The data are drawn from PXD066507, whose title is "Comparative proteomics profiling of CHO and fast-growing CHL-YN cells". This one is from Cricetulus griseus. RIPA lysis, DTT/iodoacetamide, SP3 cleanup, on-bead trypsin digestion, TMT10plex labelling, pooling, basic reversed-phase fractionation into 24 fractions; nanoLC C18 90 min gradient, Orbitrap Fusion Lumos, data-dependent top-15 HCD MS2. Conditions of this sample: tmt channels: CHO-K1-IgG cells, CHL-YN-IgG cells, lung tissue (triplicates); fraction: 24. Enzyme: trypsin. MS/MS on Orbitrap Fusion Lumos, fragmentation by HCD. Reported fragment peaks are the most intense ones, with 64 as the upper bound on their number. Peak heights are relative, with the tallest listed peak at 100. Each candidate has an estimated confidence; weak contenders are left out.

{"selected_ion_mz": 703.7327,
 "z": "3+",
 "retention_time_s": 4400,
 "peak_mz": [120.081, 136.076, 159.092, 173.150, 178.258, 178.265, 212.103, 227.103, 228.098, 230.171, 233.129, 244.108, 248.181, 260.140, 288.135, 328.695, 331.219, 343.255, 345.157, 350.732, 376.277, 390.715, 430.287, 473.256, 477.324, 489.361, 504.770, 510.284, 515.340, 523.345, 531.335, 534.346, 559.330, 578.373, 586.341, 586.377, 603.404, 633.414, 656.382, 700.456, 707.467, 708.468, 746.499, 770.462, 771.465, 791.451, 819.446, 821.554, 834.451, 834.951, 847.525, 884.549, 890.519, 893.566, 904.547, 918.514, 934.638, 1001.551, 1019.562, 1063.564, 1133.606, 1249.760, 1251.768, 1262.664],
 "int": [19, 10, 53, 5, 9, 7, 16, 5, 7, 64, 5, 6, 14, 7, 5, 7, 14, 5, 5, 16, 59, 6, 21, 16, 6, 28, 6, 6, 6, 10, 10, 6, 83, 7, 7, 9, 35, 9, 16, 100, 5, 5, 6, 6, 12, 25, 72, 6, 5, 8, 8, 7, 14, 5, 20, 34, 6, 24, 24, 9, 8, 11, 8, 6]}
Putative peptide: [TMT6plex]-TVEPYVTWGFPNLK[TMT6plex]
Confidence in the match: firm
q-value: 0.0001
From protein: Large ribosomal subunit protein uL30 (Rpl7l1, G3HR61)
Protein positions: 133-146
Observed mass: 2108.176 Da
Order not shown by the fragments: none
Fragment annotation: {"120.081": "F immonium", "136.076": "Y immonium", "159.092": "W immonium", "212.103": "int PN", "227.103": "int EP", "230.171": "tag ion", "244.108": "int WG", "260.140": "int TW-CO", "288.135": "int TW", "331.219": "b(1)", "345.157": "int TWG", "350.732": "y(4) 2+", "376.277": "y(1)", "430.287": "b(2)", "489.361": "y(2)", "531.335": "a(3)", "559.330": "b(3)", "586.377": "y(3)-NH3", "603.404": "y(3)", "656.382": "b(4)", "700.456": "y(4)", "791.451": "a(5)", "819.446": "b(5)", "847.525": "y(5)", "890.519": "a(6)", "904.547": "y(6)", "918.514": "b(6)", "1001.551": "b(7)-H2O", "1019.562": "b(7)", "1262.664": "b(9)"}